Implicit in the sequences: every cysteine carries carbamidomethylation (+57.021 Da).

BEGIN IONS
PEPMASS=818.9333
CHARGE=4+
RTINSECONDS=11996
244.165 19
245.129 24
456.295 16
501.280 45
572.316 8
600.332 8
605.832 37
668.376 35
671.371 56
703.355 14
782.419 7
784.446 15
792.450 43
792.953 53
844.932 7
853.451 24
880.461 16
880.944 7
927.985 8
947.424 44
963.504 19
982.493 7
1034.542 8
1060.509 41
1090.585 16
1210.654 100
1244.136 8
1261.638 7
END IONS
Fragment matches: 456.295: y4 | 668.376: y6 | 782.419: y7 | 853.451: y8 | 1210.654: y11 | 605.832: y11^2 | 844.932: b18^2 | 880.461: b19^2 | 982.493: b21^2
Matches:
* FDKASANAALASGKADAVAFGVPFIANPDLPAR, 0.90
Modified residues: none; Molecular formula: C148H230N40O44; Cleavages seen: 8 of 32; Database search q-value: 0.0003; Protein: Xenobiotic reductase B (xenB, Q88PD0); Residues: 288-320; Order taken from the database: F1-V18, F20-G21, P23-I25, P28-D29, L30-R33

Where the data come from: Species of origin: Pseudomonas putida KT2440. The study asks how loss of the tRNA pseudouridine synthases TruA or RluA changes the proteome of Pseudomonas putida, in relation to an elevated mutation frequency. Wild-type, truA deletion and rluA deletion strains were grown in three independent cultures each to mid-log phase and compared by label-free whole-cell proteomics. Sample conditions: strain: PaW85 (KT2440 isogenic); material: whole cells; genotype: rluA deletion; medium: M9 glucose + casamino acids; time: mid-log phase. The enzyme used for digestion was trypsin. Run on LTQ Orbitrap XL.